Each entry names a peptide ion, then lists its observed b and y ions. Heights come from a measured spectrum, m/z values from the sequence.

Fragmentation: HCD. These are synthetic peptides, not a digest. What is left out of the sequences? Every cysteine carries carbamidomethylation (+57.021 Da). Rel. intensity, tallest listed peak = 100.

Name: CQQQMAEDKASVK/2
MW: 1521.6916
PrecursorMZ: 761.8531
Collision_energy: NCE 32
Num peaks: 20
147.113 30 y1+
246.181 10 y2+
289.096 100 b2+
333.213 33 y3+
404.250 21 y4+
417.155 46 b3+
532.345 37 y5+
545.214 25 b4+
617.808 13 y11++
647.372 23 y6+
676.254 11 b5+
747.291 6 b6+
776.415 27 y7+
847.452 72 y8+
978.492 72 y9+
1106.551 44 y10+
1190.493 10 b10+
1234.610 39 y11+
1277.525 6 b11+
1376.593 7 b12+

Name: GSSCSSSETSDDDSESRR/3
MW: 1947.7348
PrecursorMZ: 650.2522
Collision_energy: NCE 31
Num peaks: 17
145.061 4 b2+
175.119 2 y1+
317.667 3 y5++
375.180 5 y6++
418.252 2 y3+
432.694 6 y7++
533.723 5 y9++
584.247 17 y10++
634.327 5 y5+
648.769 10 y11++
692.285 29 y12++
735.801 56 y13++
749.354 3 y6+
779.317 100 y14++
859.332 35 y15++
864.381 2 y7+
902.848 21 y16++

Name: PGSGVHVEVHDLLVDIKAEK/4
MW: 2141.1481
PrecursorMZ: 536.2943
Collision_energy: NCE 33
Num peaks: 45
147.113 10 y1+
155.081 6 b2+
242.114 3 b3+
268.135 13 b6++
276.155 4 y2+
294.689 13 y5++
299.135 4 b4+
317.669 3 b7++
333.838 12 b10+++
347.193 20 y3+
352.203 3 y6++
372.181 78 b11+++
382.190 8 b8++
398.203 11 b5+
401.737 7 y7++
409.875 29 b12+++
431.725 5 b9++
447.570 3 b13+++
458.279 4 y8++
475.287 17 y4+
500.254 11 b10++
518.935 3 b15+++
535.262 9 b6+
557.767 100 b11++
582.325 4 y15+++
588.372 18 y5+
614.309 34 b12++
634.331 5 b7+
640.864 7 y11++
663.365 3 y18+++
670.852 9 b13++
682.372 9 y19+++
690.398 2 y12++
703.398 35 y6+
720.386 2 b14++
754.920 2 y13++
763.373 6 b8+
777.899 11 b15++
802.467 37 y7+
804.454 7 y14++
862.442 8 b9+
872.983 2 y15++
915.551 14 y8+
1028.635 5 y9+
1143.662 4 y10+

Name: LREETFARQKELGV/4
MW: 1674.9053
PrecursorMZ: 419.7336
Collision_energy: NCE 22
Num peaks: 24
118.086 5 y1+
175.108 4 y2+
200.121 2 b3++
264.642 11 b4++
270.192 7 b2+
288.192 1 y3+
315.166 10 b5++
349.870 6 y9+++
383.552 5 y10+++
399.235 9 b3+
450.767 51 y8++
463.581 3 b11+++
501.276 4 b12+++
502.270 1 b8++
520.283 14 b13+++
521.614 36 y13+++
524.301 100 y9++
528.278 22 b4+
574.825 43 y10++
629.325 11 b5+
630.346 6 b10++
639.346 2 y11++
694.868 2 b11++
703.867 2 y12++

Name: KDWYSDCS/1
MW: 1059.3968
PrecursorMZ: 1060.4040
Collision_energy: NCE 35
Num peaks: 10
244.129 100 b2+
266.081 70 y2+
381.107 31 y3+
430.208 96 b3+
468.139 29 y4+
593.272 83 b4+
631.203 22 y5+
680.304 26 b5+
795.331 67 b6+
955.361 15 b7+

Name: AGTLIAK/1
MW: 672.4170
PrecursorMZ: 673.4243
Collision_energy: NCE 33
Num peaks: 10
147.113 16 y1+
218.150 47 y2+
230.114 65 b3+
331.234 47 y3+
343.198 100 b4+
444.318 11 y4+
456.282 28 b5+
527.319 7 b6+
545.366 7 y5+
602.387 3 y6+

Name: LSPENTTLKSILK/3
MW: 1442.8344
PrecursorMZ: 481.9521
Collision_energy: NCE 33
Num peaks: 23
147.113 35 y1+
201.123 53 b2+
260.197 24 y2+
294.708 1 y5++
351.250 2 y6++
373.281 4 y3+
427.219 6 b4+
452.297 4 y8++
460.313 27 y4+
492.772 3 b9++
509.319 17 y9++
541.262 2 b5+
573.840 28 y10++
588.408 20 y5+
622.366 100 y11++
665.882 21 y12++
701.492 14 y6+
802.540 19 y7+
903.587 13 y8+
984.536 6 b9+
1017.630 31 y9+
1146.673 14 y10+
1184.652 2 b11+

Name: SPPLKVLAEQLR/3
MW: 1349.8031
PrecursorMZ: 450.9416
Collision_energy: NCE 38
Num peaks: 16
175.119 26 y1+
185.092 24 b2+
282.145 5 b3+
288.203 8 y2+
395.229 2 b4+
416.262 26 y3+
478.798 11 y8++
535.340 3 y9++
545.304 30 y4+
583.866 4 y10++
616.341 69 y5+
729.425 100 y6+
828.494 88 y7+
956.589 49 y8+
1069.673 12 y9+
1166.726 2 y10+